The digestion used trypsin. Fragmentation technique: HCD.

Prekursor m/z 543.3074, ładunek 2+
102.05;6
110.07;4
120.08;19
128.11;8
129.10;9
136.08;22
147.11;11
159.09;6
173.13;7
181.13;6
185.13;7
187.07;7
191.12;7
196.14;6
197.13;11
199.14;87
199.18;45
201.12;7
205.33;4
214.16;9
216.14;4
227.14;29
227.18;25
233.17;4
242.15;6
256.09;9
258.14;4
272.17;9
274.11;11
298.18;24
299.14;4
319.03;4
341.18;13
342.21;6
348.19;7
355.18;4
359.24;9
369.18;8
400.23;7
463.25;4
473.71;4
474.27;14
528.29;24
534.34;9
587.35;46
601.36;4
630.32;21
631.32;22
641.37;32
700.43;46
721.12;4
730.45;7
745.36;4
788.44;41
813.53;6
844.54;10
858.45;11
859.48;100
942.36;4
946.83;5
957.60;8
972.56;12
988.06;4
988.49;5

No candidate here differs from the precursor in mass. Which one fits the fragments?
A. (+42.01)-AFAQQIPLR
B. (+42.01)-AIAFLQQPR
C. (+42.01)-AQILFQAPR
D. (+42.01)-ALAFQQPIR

B; (+42.01)-AIAFLQQPR.

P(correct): 99%
Explained peaks: 859.48 [y_7], 199.14 [a_2], 788.44 [y_6], 641.37 [y_5], 227.14 [b_2], 528.29 [y_4], 298.18 [b_3], 120.08 [Imm-F], 972.56 [y_8], 214.16 [int. LQ-CO], 272.17 [y_2], 185.13 [int. IA], 400.23 [y_3], 242.15 [int. LQ]